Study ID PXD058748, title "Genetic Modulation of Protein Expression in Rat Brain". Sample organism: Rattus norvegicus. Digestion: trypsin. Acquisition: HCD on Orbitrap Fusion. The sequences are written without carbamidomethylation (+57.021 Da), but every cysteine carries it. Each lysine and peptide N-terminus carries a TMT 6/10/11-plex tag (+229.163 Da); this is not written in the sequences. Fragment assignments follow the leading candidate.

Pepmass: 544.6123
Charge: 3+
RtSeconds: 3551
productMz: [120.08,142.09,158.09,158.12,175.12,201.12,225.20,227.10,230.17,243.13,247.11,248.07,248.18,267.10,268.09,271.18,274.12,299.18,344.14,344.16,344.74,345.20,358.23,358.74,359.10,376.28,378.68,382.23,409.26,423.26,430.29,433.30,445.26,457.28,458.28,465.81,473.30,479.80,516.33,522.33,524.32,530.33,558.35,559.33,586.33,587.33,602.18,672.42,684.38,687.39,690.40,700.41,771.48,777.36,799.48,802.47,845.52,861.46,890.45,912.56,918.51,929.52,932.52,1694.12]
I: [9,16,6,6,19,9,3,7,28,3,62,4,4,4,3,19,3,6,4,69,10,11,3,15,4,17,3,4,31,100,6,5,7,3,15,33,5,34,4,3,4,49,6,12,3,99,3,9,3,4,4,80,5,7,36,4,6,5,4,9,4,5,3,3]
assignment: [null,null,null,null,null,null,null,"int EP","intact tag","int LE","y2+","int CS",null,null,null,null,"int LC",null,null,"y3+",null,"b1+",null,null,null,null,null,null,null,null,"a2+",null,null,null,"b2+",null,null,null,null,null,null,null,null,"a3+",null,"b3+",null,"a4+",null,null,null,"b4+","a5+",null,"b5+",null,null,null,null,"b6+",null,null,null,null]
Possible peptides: {"DLEIVLCSEPPM": "99%"}
Mods: only the fixed ones; Elemental formula: C68[13C]4H119N14[15N]O23S2; Theoretical neutral mass: 1630.8149 Da; Mass error: +0.1 ppm; Explained intensity: 48%; Bond coverage: 8 of 11; Protein: Calretinin (Calb2, P47728); Residues: 260-271; Taxon: Rattus norvegicus; Measured neutral mass: 1630.815 Da; Residues whose order the peaks leave open: C7-E9, P11-M12